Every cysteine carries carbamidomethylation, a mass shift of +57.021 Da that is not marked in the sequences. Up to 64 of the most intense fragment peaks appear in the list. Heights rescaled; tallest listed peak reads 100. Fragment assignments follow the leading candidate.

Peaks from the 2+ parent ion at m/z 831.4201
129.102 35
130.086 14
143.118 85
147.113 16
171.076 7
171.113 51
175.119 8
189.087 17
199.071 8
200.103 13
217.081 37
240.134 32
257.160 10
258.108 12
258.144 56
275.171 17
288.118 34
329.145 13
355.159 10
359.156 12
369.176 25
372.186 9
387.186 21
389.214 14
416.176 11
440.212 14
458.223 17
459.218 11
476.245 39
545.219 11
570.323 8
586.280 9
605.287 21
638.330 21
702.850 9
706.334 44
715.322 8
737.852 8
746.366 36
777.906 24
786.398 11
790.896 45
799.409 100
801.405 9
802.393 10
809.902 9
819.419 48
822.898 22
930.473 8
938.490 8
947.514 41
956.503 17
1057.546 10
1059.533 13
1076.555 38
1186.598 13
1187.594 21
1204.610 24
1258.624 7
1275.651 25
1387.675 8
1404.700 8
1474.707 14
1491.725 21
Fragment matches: 147.113 y1 +K, 275.171 y2 +Q, 389.214 y3 +N, 476.245 y4 +S, 605.287 y5 +E, 706.334 y6 +T, 819.419 y7 +L, 947.514 y8 +K, 1076.555 y9 +E, 1204.610 y10 +Q, 1275.651 y11 +A, 638.330 y11^2+, 1404.700 y12 +E, 702.850 y12^2+, 1491.725 y13 +S, 746.366 y13^2+, 171.113 b2 +AV, 258.144 b3 +S, 387.186 b4 +E, 458.223 b5 +A, 586.280 b6 +Q, 715.322 b7 +E, 956.503 b9 +KL, 1057.546 b10 +T, 1186.598 b11 +E, 1387.675 b13 +SN, 129.102 y1-18, 130.086 y1-17, 257.160 y2-18, 372.186 y3-17, 459.218 y4-17, 801.405 y7-18, 802.393 y7-17, 1059.533 y9-17, 1187.594 y10-17, 1258.624 y11-17, 1474.707 y13-17, 737.852 y13-17^2+, 240.134 b3-18, 369.176 b4-18, 440.212 b5-18, 938.490 b9-18, 143.118 a2, 822.898 parent-17^2+, 189.087 int(SE-28), 199.071 int(SE-18), 200.103 int(AQ), 217.081 int(SE), 258.108 int(QE), 288.118 int(SEA), 329.145 int(EAQ), 416.176 int(SEAQ)
Leading candidate: AVSEAQEKLTESNQK
Est. probability: 0.99
Modifications: none
Theoretical neutral mass: 1660.8268 Da
Backbone bonds with an ion: 13 of 14

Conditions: Origin (species): Homo sapiens. The peptides come from proteins digested with trypsin. Fragmented using HCD.